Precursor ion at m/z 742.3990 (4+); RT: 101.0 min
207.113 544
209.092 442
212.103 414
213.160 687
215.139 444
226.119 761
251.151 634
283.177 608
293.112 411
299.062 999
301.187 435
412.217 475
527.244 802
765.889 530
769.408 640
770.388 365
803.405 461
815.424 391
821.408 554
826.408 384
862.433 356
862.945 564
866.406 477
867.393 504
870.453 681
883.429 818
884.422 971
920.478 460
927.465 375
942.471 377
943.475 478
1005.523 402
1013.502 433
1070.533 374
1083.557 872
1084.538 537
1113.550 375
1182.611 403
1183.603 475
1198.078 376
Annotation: 213.160 [b2], 803.405 [y7-H2O], 821.408 [y7], 862.945 [y15^2], 920.478 [y8], 1083.557 [y9], 1113.550 [y20^2], 1182.611 [y10]
Peptide call: VILSTNIAETSITINDVVYVIDSCKQK - 90%
Mods: none
Molecular formula: C130H220N32O44S
Monoisotopic mass: 2965.5682 Da
Error: -0.4 ppm
Matched intensity: 21%
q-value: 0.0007
From protein: ATP-dependent RNA helicase A (Dhx9, O70133)
Organism: Mus musculus
Measured neutral mass: 2965.567 Da

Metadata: The origin of the sample is Mus musculus. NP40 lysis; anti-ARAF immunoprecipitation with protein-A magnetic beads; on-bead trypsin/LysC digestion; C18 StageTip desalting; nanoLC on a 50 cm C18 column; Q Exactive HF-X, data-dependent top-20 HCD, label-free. Sample conditions: strain: NRAS-mutated mouse melanoma cells; material: cultured melanoma cells; medium: HAM F-12 with 10% fetal bovine serum; extract: anti-ARAF immunoprecipitation, on-bead tryptic digest. Peptides were generated by digestion with trypsin. MS2 spectra: HCD, acquired on Q Exactive HF-X.